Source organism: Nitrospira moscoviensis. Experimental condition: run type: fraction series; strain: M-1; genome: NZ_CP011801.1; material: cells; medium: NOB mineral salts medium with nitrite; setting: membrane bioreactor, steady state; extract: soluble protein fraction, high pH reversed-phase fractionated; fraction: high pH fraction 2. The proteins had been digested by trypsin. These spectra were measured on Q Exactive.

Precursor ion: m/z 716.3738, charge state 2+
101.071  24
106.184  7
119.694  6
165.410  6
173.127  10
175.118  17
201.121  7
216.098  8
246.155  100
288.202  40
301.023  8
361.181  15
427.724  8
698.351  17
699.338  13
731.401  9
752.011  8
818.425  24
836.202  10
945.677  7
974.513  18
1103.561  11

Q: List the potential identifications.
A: LSQEGVSTAVVN(+0.98)AR, very strong

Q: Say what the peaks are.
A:
246.155: y2
818.425: y8
101.071: immonium Q
974.513: y10
175.118: y1
361.181: y3
1103.561: y11
173.127: a2
731.401: y7
216.098: internal-SQ
201.121: b2